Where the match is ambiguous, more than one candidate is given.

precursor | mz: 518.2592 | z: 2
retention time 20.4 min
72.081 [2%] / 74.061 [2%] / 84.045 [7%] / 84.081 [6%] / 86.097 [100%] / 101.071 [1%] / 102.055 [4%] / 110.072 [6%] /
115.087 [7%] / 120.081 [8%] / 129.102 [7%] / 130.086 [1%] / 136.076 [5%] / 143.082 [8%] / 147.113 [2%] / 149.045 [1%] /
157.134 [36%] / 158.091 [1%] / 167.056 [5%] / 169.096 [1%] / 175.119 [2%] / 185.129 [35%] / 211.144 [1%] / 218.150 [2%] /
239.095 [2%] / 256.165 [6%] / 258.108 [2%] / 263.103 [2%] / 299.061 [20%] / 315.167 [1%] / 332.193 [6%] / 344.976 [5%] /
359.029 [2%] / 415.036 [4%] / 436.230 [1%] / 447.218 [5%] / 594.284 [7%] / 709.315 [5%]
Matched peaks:
L/I immonium 86.097
a2 157.134
b2 185.129
int. AA 143.082
F immonium 120.081
int. AA-CO 115.087
y5 594.284
y1-H2O 129.102
y3 332.193
b3 256.165
K-NH3 immonium 84.081
y6 709.315
y4 447.218
int. AAD 258.108
y2 218.150
int. DF 263.103
y1 147.113
y1-NH3 130.086
y3-NH3 315.167
Leading candidate: IAAADFDNAK 0.99
Modifications: none
Formula: C45H70N12O16
Calculated monoisotopic mass: 1034.5033 Da
Cleavages seen: 8 of 9
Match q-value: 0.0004
Observed mass: 1034.504 Da
Residues whose order the peaks leave open: I1-A2

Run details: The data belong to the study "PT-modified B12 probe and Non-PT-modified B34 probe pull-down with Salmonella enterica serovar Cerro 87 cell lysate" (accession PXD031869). The sample material stems from Salmonella enterica subsp. enterica serovar Cerro. For digestion, trypsin was used. The instrument was Q Exactive.